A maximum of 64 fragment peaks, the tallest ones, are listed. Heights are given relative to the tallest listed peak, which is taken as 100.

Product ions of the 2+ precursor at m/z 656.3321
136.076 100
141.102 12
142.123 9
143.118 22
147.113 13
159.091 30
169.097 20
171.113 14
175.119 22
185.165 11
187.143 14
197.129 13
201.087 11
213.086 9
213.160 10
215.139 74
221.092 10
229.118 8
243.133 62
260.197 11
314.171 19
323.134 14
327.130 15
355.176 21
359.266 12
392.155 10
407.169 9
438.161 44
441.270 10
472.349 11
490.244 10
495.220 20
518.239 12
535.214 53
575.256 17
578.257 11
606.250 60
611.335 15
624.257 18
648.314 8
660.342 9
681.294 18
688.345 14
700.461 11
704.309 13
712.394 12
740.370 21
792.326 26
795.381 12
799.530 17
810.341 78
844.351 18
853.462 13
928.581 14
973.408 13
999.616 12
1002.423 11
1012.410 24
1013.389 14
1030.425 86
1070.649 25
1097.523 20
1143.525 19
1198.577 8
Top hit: LTDELEAFFAR
Estimated probability: 0.90
Modified residues: none; Calculated mass: 1310.6507 Da; Precursor mass error: -0.8 ppm; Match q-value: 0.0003; Species: Cupriavidus metallidurans; Observed mass: 1310.650 Da
Fragment annotation: 175.119: y_1; 187.143: a_2; 197.129: b_2-H2O; 215.139: b_2; 740.370: y_6; 853.462: y_7; 1097.523: y_9; 1198.577: y_10
Apparently also in the isolation window: LEAAEVDLLVLK (2+), giving 147.113: y_1; 243.133: b_2; 260.197: y_2; 314.171: b_3; 359.266: y_3; 472.349: y_4; 700.461: y_6; 799.530: y_7; 1070.649: y_10

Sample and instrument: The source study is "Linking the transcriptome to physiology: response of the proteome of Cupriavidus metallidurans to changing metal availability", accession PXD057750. Sample species: Cupriavidus metallidurans CH34. Sample details: medium: Tris-buffered mineral salt medium with sodium gluconate. The sample was digested using trypsin. Spectra from Orbitrap Exploris 480, fragmentation method HCD.